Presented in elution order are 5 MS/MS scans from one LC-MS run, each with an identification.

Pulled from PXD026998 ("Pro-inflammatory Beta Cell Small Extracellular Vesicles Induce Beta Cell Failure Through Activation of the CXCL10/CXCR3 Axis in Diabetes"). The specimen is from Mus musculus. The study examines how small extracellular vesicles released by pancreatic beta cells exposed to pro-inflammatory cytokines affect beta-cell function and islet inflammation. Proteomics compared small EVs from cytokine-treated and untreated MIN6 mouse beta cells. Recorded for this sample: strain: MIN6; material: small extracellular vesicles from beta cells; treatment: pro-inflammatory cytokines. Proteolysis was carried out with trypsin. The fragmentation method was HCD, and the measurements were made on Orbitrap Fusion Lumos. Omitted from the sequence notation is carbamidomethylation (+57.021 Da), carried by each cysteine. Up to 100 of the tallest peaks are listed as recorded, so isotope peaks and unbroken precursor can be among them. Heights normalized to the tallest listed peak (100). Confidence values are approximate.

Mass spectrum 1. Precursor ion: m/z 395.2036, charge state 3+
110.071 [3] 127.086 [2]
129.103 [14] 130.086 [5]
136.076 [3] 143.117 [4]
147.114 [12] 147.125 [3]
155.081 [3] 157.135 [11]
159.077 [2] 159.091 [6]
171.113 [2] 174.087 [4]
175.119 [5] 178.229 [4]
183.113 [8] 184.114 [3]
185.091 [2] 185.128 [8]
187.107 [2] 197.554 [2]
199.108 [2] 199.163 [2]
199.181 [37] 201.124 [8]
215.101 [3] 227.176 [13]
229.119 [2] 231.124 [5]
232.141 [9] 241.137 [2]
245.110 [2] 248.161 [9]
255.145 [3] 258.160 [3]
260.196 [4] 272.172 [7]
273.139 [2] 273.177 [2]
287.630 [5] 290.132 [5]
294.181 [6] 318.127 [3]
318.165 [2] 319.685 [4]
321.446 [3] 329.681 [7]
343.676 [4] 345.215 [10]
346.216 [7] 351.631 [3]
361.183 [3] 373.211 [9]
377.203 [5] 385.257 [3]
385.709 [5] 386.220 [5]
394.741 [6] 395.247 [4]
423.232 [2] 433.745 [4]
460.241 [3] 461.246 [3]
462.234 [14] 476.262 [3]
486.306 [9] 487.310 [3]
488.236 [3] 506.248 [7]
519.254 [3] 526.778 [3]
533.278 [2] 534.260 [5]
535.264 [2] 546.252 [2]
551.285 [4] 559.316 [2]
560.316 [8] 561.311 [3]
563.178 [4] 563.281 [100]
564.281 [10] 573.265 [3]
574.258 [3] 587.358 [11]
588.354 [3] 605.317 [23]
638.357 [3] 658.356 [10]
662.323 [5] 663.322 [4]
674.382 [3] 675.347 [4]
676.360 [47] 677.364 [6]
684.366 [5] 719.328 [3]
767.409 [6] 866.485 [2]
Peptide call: MWVEKHPEK - 0.90
Cleavages seen: 6 of 8 | Precursor neutral mass: 1182.589 Da
Peak labels: y1 (147.114), y3 (373.211), y3++ (187.107), y5 (638.357), y5++ (319.685), y6 (767.409), y7 (866.485), y7++ (433.745), y8++ (526.778), b2 (318.127), b8++ (519.254), y1-H2O (129.103), y1-NH3 (130.086), a2 (290.132), imm(H) (110.071), imm(W) (159.091)

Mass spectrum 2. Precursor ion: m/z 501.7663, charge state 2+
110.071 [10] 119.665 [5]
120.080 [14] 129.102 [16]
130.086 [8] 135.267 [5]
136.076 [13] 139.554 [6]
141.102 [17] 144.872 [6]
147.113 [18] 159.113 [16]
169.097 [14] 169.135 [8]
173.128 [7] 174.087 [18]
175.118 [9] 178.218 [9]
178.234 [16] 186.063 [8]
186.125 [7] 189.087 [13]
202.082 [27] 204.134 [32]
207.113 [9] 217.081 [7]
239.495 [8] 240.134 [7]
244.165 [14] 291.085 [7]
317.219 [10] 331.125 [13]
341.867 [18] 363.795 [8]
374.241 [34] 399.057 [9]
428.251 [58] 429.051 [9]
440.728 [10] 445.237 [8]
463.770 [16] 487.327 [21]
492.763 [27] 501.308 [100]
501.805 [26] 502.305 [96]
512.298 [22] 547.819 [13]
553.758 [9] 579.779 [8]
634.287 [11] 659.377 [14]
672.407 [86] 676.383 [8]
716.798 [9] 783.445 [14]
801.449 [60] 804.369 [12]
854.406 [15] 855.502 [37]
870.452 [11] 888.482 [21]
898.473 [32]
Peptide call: NSEGQLGLGK - 0.99
Cleavages seen: 8 of 9 | Precursor neutral mass: 1001.518 Da
Peak labels: y1 (147.113), y2 (204.134), y3 (317.219), y4 (374.241), y5 (487.327), y5++ (244.165), y7 (672.407), y8 (801.449), y9 (888.482), b2 (202.082), b3 (331.125), y1-H2O (129.102), y1-NH3 (130.086), y2-H2O (186.125), y8-H2O (783.445), a2 (174.087), precursor-H2O++ (492.763), int SE-CO (189.087), int SE (217.081)

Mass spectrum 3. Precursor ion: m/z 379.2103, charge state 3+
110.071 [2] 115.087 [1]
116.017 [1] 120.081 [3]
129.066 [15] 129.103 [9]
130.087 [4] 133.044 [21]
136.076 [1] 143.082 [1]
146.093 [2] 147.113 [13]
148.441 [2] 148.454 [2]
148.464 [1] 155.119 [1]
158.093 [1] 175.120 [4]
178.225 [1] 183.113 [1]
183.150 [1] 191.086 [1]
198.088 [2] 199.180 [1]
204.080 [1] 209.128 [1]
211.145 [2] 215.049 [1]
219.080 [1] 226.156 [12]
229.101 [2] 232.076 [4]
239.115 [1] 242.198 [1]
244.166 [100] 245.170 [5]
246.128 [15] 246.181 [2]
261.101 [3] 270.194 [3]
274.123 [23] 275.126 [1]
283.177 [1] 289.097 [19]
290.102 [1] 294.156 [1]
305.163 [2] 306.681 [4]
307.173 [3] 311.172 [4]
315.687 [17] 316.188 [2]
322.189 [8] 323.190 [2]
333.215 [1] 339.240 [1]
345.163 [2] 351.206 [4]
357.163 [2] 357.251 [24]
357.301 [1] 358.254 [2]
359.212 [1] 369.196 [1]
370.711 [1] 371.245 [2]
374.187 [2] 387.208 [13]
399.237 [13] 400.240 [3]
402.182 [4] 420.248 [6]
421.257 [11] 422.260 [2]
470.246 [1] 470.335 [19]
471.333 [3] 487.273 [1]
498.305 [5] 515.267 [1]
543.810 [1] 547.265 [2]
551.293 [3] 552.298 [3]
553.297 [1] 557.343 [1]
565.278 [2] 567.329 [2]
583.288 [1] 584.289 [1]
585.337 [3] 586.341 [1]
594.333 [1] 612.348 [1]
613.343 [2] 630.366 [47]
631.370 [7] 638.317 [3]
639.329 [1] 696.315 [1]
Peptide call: RIEVSMSSVK - 0.90
Cleavages seen: 8 of 9 | Precursor neutral mass: 1134.609 Da
Peak labels: y1 (147.113), y2 (246.181), y3 (333.215), y4 (420.248), y5 (551.293), y6 (638.317), y7++ (369.196), b2 (270.194), b3 (399.237), b4 (498.305), b5 (585.337), y1-H2O (129.103), y1-NH3 (130.087), b5-H2O (567.329), a2 (242.198), a3 (371.245), a5 (557.343), b3 M+1 (400.240), b5 M+1 (586.341)
Probably mixed in: GACLLPK [z=2] - b2 (129.066), y2 (244.166), b3 (289.097), y3 (357.251), b4 (402.182), y4 (470.335), b5 (515.267), y5 (630.366)

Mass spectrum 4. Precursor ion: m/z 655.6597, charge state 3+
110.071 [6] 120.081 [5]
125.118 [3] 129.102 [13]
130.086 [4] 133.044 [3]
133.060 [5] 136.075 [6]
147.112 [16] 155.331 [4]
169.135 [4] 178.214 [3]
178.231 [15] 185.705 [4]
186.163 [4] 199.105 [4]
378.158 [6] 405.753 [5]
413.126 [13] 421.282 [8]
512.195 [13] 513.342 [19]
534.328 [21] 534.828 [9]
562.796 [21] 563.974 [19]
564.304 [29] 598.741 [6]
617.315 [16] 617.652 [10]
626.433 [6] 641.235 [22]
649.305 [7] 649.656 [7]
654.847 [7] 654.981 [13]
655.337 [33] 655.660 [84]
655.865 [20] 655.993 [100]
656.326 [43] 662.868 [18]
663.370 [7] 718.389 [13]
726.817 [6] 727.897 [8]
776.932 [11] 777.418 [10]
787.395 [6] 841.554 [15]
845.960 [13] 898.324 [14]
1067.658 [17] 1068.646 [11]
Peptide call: DCHVEPCPESKIPVGIK - 0.99
Cleavages seen: 10 of 16 | Precursor neutral mass: 1963.957 Da
Peak labels: y1 (147.112), y5 (513.342), y6 (626.433), y8 (841.554), y8++ (421.282), y10 (1067.658), y10++ (534.328), y12++ (662.868), y14++ (776.932), y15+++ (563.974), y16+++ (617.315), b3 (413.126), b4 (512.195), b5 (641.235), b7 (898.324), b12++ (726.817), y1-H2O (129.102), y1-NH3 (130.086), y13-H2O++ (718.389), precursor-H2O+++ (649.656), precursor+++ (655.660), imm(H) (110.071), imm(C(cam)) (133.044), y10++ M+1 (534.828), y15+++ M+1 (564.304), y16+++ M+1 (617.652), precursor+++ M+1 (655.993), precursor+++ M+2 (656.326), y12++ M+1 (663.370)

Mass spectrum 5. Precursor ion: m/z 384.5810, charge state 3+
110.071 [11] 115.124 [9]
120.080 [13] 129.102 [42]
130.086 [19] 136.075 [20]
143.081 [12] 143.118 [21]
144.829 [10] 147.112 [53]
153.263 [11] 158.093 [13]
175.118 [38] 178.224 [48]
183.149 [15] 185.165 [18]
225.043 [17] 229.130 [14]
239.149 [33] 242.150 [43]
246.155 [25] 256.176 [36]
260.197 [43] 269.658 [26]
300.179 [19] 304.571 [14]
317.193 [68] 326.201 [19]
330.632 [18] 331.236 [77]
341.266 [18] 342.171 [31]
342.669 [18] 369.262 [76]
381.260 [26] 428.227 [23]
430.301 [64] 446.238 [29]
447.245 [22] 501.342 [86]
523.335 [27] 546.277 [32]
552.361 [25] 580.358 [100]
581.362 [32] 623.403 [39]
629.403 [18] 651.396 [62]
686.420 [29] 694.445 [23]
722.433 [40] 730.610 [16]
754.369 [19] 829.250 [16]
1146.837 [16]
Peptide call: VRLPGGAAVALK - 0.99
Cleavages seen: 10 of 11 | Precursor neutral mass: 1150.721 Da
Peak labels: y1 (147.112), y2 (260.197), y3 (331.236), y4 (430.301), y5 (501.342), y7 (629.403), y8 (686.420), b2 (256.176), b3 (369.262), b5 (523.335), b6 (580.358), b7 (651.396), b7++ (326.201), b8 (722.433), y1-H2O (129.102), y1-NH3 (130.086), b2-NH3 (239.149), b2-NH3++ (120.080), b7-H2O++ (317.193), a3 (341.266), a6 (552.361), a7 (623.403), int AA (143.081), int AAV (242.150), b6 M+1 (581.362)